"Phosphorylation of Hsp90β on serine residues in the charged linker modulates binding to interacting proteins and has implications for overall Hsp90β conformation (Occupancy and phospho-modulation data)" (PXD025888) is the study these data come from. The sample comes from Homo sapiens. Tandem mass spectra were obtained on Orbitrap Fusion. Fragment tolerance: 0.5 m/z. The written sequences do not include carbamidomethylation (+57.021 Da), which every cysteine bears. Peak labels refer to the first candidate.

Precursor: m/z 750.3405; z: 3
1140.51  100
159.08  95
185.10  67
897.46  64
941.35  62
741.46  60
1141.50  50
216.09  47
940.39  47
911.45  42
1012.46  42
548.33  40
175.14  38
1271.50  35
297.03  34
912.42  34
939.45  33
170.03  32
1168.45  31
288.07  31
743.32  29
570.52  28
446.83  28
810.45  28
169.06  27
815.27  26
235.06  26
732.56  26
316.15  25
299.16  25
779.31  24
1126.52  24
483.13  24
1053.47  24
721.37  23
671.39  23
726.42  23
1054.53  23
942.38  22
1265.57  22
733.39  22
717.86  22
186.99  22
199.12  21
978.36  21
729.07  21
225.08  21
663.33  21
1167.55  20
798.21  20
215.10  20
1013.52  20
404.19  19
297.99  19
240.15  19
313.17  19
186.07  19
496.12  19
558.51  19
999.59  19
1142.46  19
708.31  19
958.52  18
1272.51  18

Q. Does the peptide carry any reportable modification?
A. Yes, it bears a heavy SILAC label on K18 and a heavy SILAC label on R19.

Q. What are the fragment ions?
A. y1 185.10 | y4 548.33 | y5 663.33 | y6 810.45 | y7 897.46 | y8 1012.46 | y10 1140.51 | y11 1271.50 | y12²⁺ 717.86 | b2 316.15 | b7 815.27 | b8 978.36 | y17-H2O²⁺ 958.52 | b4-H2O 483.13 | b7-NH3 798.21 | a2 288.07 | immonium W 159.08 | y8 iso1 1013.52 | y10 iso1 1141.50 | y11 iso1 1272.51

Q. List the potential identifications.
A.
- WEQGQADYMGADSFDNIK(+8.01)R(+10.01) [0.99]

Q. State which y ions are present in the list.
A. y1, y4, y5, y6, y7, y8, y10, y11 and y12.